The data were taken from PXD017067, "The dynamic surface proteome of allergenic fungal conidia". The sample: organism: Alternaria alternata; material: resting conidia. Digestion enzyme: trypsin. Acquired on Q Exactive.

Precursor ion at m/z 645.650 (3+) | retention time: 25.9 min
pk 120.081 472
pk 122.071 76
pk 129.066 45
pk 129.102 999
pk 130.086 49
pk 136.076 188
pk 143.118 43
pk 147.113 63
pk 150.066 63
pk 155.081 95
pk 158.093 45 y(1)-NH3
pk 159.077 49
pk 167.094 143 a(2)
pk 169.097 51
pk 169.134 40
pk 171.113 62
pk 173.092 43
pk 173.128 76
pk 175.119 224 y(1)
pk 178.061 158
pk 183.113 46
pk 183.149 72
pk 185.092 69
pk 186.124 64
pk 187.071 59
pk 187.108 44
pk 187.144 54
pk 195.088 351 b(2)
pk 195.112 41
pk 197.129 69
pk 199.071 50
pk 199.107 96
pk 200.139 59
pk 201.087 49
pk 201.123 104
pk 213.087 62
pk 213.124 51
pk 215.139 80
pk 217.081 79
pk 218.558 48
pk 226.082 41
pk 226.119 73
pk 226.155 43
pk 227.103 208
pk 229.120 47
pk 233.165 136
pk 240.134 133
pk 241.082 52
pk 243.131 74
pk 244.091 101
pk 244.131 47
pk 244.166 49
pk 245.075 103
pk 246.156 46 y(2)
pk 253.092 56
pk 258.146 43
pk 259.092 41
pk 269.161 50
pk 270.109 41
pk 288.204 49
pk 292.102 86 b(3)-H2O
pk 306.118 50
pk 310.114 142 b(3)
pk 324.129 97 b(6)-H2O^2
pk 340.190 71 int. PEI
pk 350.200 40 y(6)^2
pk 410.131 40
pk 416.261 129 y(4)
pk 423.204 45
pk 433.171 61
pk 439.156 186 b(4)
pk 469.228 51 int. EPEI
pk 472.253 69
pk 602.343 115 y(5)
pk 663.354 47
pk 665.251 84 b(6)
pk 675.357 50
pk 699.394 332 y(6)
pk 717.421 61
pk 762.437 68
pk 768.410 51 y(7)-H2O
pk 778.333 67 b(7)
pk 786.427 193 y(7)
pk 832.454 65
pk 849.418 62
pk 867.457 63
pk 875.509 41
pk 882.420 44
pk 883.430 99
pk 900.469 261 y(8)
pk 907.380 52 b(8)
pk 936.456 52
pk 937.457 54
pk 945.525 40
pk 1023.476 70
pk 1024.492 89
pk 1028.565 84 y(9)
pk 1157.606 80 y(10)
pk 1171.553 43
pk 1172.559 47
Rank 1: GHDEPEIEKNSPWGLAR, 99%
PTMs: none | Theoretical neutral mass: 1933.9282 Da | Cleavages seen: 13 of 16 | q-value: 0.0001 | Measured neutral mass: 1933.928 Da | Order taken from the database: G1-H2, P5-E6, G14-L15